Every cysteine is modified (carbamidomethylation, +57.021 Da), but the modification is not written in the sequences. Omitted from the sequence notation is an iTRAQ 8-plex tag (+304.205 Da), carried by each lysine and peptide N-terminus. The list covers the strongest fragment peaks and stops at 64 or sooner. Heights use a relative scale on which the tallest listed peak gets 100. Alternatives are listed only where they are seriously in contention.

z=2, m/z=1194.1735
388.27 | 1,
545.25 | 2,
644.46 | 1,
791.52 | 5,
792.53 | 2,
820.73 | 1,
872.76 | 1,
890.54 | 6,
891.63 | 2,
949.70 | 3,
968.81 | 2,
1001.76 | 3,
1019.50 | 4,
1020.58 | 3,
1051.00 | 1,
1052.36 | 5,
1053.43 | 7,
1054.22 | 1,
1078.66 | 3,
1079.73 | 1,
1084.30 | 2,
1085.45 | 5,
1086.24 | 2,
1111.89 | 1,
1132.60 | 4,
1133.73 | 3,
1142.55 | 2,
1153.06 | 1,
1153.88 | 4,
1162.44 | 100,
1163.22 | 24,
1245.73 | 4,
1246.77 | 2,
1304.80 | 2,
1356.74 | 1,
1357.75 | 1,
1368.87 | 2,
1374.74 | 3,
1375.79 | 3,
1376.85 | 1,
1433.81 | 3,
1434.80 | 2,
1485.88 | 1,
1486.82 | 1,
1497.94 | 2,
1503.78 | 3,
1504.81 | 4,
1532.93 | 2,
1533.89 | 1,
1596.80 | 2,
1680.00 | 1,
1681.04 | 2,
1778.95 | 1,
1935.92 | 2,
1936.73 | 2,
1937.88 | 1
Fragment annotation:
y7	890.54
y6	791.52
y8	1019.50
y9	1132.60
y10	1245.73
y12 M+1	1504.81
y11	1374.74
y11 M+1	1375.79
y12	1503.78
y9 M+1	1133.73
y8 M+1	1020.58
b4	1142.55
y10 M+1	1246.77
y13++	968.81
y6 M+1	792.53
y7 M+1	891.63
y4	545.25
y11-H2O	1356.74
Peptide matches:
1. M[+15.9949]KEEIIEVFVQELR: 0.99
PTMs: oxidation on M1; Elemental formula: C93[13C]14H179N25[15N]2O31S; Monoisotopic mass: 2386.3391 Da; Error: -2.8 ppm; Explained intensity: 22%; Cleavages seen: 9 of 13; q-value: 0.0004; Order taken from the database: F9-V10, Q11-R14

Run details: Origin (species): Rattus rattus. Experimental condition: material: INS-1E insulinoma cells; strain: INS-1E. Proteolysis: trypsin. Fragmentation by CID; spectra measured on LTQ Orbitrap Velos. Fragment tolerance: 0.5 m/z.